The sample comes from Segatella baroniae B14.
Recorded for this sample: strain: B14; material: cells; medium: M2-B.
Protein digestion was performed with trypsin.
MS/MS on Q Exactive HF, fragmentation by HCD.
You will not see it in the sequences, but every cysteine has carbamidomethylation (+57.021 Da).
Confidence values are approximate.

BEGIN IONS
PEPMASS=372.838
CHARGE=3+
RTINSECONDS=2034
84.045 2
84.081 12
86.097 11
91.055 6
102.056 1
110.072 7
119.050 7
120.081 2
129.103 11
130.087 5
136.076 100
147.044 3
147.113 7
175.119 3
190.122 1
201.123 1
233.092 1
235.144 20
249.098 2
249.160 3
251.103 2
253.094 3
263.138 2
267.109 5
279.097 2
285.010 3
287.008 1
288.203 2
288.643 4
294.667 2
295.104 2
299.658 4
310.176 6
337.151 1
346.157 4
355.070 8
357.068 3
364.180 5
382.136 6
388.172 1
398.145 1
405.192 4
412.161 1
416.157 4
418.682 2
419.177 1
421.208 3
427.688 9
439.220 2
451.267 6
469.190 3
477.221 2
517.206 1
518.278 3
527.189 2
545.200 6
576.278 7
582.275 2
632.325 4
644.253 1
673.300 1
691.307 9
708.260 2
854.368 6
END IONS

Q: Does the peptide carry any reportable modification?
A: No reportable modification.

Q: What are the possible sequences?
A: YVYDHEYK
Chance of being right: 99%

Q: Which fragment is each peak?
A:
147.113: y1
310.176: y2
439.220: y3
576.278: y4
288.643: y4++
691.307: y5
346.157: y5++
854.368: y6
427.688: y6++
477.221: y7++
263.138: b2
129.103: y1-H2O
130.087: y1-NH3
421.208: y3-H2O
673.300: y5-H2O
337.151: y5-H2O++
418.682: y6-H2O++
419.177: y6-NH3++
235.144: a2
249.098: int(HE-H2O)
251.103: int(YD-CO)
253.094: int(DH)
267.109: int(HE)
279.097: int(YD)
382.136: int(DHE)
416.157: int(YDH)
545.200: int(YDHE)
84.045: Imm-E-H2O
84.081: Imm-K-NH3
102.056: Imm-E
110.072: Imm-H
136.076: Imm-Y

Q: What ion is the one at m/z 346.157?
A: m/z 346.157, ion y5++, the last 5 residues (DHEYK), charge 2+.

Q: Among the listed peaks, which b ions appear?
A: b2.

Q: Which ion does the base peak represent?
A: m/z 136.076: Imm-Y, the immonium ion of tyrosine.

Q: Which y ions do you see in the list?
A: y1, y2, y3, y4, y5, y6 and y7.